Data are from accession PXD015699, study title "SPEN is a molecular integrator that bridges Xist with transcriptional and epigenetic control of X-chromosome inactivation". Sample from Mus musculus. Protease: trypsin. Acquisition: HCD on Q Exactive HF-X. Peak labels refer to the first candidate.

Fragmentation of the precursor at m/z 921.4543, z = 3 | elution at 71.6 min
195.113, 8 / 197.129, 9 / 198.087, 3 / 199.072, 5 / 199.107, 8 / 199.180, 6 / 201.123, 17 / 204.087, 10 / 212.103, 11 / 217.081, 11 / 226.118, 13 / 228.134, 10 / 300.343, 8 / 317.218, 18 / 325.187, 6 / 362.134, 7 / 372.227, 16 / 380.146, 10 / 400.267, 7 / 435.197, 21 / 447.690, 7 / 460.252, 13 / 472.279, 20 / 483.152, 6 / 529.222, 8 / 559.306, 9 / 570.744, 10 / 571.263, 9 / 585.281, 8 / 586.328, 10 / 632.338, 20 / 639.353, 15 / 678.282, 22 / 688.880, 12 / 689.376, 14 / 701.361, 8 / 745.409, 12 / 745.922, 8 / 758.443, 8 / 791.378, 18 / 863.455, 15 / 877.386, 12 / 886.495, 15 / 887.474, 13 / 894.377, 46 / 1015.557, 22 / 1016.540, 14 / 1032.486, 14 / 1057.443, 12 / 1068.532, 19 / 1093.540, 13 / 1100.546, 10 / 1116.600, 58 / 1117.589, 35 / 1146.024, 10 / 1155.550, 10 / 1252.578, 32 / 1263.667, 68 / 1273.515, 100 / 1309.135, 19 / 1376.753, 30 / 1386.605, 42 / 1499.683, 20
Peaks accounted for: {"TD-H2O internal": 199.072, "TD internal": 217.081, "y3+": 317.218, "YTD-H2O internal": 362.134, "YTD internal": 380.146, "b3+": 435.197, "b7++": 447.690, "CYTD internal": 483.152, "b8++": 529.222, "b9-H2O++": 570.744, "y11++": 632.338, "b5+": 678.282, "y12++": 688.880, "y12++ isotope": 689.376, "y7+": 758.443, "b6+": 791.378, "b7+": 894.377, "y9+": 1015.557, "b8+": 1057.443, "y19++": 1100.546, "y10+": 1116.600, "y11+": 1263.667, "b10+": 1273.515, "y12+": 1376.753, "b11+": 1386.605, "b12+": 1499.683}
Possible peptides:
#1 RYDQDLCYTDILFTEQERGVGIK, almost certain
Calculated mass: 2761.3381 Da; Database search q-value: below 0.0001; Protein: 116 kDa U5 small nuclear ribonucleoprotein component (Eftud2, O08810); Position in protein: 159-181; Taxon: Mus musculus; Precursor neutral mass: 2761.341 Da